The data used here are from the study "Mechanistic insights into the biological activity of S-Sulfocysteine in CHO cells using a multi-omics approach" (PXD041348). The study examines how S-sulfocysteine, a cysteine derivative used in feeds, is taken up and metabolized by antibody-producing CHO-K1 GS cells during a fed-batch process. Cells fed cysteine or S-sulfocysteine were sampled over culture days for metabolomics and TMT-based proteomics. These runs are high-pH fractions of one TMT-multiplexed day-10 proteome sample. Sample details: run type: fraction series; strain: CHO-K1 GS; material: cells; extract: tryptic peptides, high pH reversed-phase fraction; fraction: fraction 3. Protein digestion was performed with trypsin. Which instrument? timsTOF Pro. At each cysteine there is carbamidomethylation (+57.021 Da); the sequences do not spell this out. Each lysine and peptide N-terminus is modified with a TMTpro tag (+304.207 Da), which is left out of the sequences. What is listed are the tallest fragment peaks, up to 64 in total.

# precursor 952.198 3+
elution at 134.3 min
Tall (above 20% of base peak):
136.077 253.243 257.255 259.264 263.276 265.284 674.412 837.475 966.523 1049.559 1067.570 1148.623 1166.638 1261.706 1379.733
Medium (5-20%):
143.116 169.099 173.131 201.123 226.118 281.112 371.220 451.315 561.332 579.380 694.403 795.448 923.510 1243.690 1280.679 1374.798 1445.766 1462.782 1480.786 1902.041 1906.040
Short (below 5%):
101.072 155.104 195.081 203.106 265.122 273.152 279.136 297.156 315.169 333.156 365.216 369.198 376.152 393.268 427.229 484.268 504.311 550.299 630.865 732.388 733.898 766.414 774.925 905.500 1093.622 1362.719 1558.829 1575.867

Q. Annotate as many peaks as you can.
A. 451.315 y1, 579.380 y2, 694.403 y3, 795.448 y4, 923.510 y5, 1093.622 y7, 1261.706 y9, 1374.798 y10, 504.311 b2, 561.332 b3, 674.412 b4, 837.475 b5, 966.523 b6, 1067.570 b7, 1166.638 b8, 1280.679 b9, 1379.733 b10, 1480.786 b11, 905.500 y5-H2O, 1243.690 y9-H2O, 1049.559 b7-H2O, 1148.623 b8-H2O, 1362.719 b10-NH3, 1462.782 b11-H2O, 1575.867 b12-H2O, 201.123 int TV, 226.118 int PAG, 101.072 imm. Q, 136.077 imm. Y

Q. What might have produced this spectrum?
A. AQGLYETVNVTIPAGIQTDQK
How sure: 0.99